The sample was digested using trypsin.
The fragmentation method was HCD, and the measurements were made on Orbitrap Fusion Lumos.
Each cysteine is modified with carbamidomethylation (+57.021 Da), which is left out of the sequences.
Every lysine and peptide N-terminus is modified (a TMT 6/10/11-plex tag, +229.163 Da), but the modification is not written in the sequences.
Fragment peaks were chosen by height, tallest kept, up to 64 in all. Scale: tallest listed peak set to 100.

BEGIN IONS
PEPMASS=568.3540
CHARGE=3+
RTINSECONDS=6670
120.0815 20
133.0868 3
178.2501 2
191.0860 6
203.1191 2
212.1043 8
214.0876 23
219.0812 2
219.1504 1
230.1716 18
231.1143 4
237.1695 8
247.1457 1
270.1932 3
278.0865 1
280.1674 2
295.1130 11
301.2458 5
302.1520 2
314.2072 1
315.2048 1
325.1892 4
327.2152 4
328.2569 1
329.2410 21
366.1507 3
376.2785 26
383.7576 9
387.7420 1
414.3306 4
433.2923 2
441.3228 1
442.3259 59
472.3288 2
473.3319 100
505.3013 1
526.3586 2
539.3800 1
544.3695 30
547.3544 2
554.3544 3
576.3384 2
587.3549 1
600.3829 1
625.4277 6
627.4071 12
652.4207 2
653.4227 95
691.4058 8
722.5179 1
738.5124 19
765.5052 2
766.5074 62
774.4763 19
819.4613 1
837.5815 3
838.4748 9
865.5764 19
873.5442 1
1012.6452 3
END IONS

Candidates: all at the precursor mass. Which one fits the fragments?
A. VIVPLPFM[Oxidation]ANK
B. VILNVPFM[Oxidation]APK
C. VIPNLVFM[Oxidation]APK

The peptide is VIPNLVFM[Oxidation]APK (C). The b and y ions that match come to 3 for A, 10 for B and 13 for C.

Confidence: confident, 99%
Fragment matches: 120.0815 -> Imm-F | 191.0860 -> M[Oxidation]A-28 internal | 212.1043 -> PN internal | 219.0812 -> M[Oxidation]A internal | 219.1504 -> VF-28 internal | 230.1716 -> whole tag | 237.1695 -> y2^2 | 247.1457 -> VF internal | 295.1130 -> FM[Oxidation] internal | 301.2458 -> a1 | 325.1892 -> IPN internal | 329.2410 -> b1 | 366.1507 -> FM[Oxidation]A internal | 376.2785 -> y1 | 414.3306 -> a2 | 442.3259 -> b2 | 473.3319 -> y2 | 526.3586 -> y3-18 | 539.3800 -> b3 | 544.3695 -> y3 | 625.4277 -> a4 | 627.4071 -> y4-64 | 653.4227 -> b4 | 691.4058 -> y4 | 738.5124 -> a5 | 766.5074 -> b5 | 774.4763 -> y5-64 | 837.5815 -> a6 | 838.4748 -> y5 | 865.5764 -> b6 | 873.5442 -> y6-64 | 1012.6452 -> b7